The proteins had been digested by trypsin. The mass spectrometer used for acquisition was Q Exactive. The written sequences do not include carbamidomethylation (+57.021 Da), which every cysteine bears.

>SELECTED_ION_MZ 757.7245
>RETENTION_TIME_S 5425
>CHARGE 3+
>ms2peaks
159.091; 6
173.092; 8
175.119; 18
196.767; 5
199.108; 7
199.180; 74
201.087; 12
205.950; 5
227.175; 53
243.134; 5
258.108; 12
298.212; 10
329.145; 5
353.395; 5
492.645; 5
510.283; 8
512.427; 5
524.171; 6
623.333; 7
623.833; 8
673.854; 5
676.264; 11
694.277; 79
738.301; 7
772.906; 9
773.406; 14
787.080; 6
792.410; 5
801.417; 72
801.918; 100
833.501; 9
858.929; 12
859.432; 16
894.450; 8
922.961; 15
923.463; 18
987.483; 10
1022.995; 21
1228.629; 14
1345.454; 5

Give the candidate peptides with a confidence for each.
IIAEGAN(deam)GPTTPEADRIFLER
Posterior probability: 98%

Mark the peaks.
173.092 int. AE-CO | 175.119 y1 | 199.108 int. PT | 199.180 a2 | 201.087 int. AE | 227.175 b2 | 243.134 int. LE | 258.108 int. AEG | 298.212 b3 | 329.145 int. AEGA | 510.283 y8(2+) | 623.333 y10(2+) | 623.833 y10(2+) M+1 | 673.854 y11(2+) | 772.906 y13(2+) | 773.406 y13(2+) M+1 | 792.410 y14-H2O(2+) | 801.417 y14(2+) | 801.918 y14(2+) M+1 | 833.501 y6 | 858.929 y15(2+) | 859.432 y15(2+) M+1 | 894.450 y16(2+) | 922.961 y17(2+) | 923.463 y17(2+) M+1 | 987.483 y18(2+) | 1022.995 y19(2+) | 1228.629 y10-NH3